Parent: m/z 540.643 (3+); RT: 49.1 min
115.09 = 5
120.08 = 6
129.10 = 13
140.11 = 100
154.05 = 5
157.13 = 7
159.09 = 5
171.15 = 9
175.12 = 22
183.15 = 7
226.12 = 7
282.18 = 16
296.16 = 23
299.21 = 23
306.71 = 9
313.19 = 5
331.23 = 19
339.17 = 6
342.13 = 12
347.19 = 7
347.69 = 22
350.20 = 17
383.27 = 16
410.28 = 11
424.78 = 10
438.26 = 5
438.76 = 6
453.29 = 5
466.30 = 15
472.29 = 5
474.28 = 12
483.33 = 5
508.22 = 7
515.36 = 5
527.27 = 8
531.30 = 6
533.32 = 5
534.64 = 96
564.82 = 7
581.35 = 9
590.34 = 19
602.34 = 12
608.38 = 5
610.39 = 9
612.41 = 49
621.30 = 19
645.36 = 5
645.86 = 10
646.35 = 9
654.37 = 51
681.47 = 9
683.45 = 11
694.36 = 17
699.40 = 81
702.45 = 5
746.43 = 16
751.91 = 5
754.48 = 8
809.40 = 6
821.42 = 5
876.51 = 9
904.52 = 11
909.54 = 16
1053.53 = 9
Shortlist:
  QK[Propionyl]QNRPIPQWIR (confidence 90%)
PTMs: propionylation on K2 | Elemental formula: C73H118N24O18 | Monoisotopic mass: 1618.9056 Da | Intensity explained: 46% | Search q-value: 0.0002 | Measured neutral mass: 1618.907 Da | Stretches of unproven order: P6-I7, W10-I11
Fragment annotation: 534.64 = parent-H2O³⁺; 699.40 = y5; 654.37 = y10²⁺; 296.16 = b2-NH3; 347.69 = b5-NH3²⁺; 175.12 = y1; 590.34 = y9²⁺; 694.36 = b5-NH3; 350.20 = y5²⁺; 746.43 = y11²⁺; 909.54 = y7; 474.28 = y3; 602.34 = y4; 645.86 = y10-NH3²⁺; 226.12 = internal PQ; 347.19 = b5-H2O²⁺; 564.82 = b9-H2O²⁺; 159.09 = immonium W; 313.19 = b2; 533.32 = y8²⁺

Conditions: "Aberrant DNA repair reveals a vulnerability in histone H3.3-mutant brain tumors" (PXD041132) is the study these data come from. The origin of the sample is Homo sapiens. Experimental condition: strain: U2OS; material: cells (histone gel bands from total extract). Proteolysis was carried out with trypsin. Recorded with HCD fragmentation (instrument: Q Exactive HF).